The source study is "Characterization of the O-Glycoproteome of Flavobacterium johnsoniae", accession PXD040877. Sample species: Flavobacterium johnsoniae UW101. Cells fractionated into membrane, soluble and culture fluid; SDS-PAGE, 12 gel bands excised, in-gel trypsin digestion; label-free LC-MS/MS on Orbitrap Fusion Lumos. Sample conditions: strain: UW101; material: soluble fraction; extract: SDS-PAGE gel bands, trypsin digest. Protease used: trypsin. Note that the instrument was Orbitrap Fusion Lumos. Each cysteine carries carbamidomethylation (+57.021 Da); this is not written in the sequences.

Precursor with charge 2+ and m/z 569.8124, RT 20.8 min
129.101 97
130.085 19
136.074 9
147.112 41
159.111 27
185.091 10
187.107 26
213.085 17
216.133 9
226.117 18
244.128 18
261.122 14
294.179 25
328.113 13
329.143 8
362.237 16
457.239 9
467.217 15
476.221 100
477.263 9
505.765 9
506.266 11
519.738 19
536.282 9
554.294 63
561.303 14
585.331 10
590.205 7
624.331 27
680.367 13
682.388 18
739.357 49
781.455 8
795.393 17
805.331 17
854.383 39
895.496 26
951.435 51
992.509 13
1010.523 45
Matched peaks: [(129.101, "y1-H2O+"), (554.294, "y4+"), (1010.523, "y8+"), (147.112, "y1+"), (895.496, "y7+"), (294.179, "y2+"), (130.085, "y1-NH3+"), (682.388, "b6+"), (226.117, "b2-H2O+"), (244.128, "b2+"), (561.303, "precursor-NH3++"), (992.509, "b8+"), (506.266, "y8++ 13C"), (585.331, "b5+"), (216.133, "a2+"), (136.074, "imm(Y)"), (457.239, "b4+"), (505.765, "y8++"), (536.282, "y4-H2O+"), (781.455, "y6+"), (329.143, "internal-N(+0.98)NV")]
Possible sequences:
1. KN(+0.98)NVKPYFK: near certain, 99%
Modifications: deamidation on N2 | Share of listed intensity explained: 50% | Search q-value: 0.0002 | Taxon: Flavobacterium johnsoniae | Measured neutral mass: 1137.610 Da | Order not shown by the fragments: none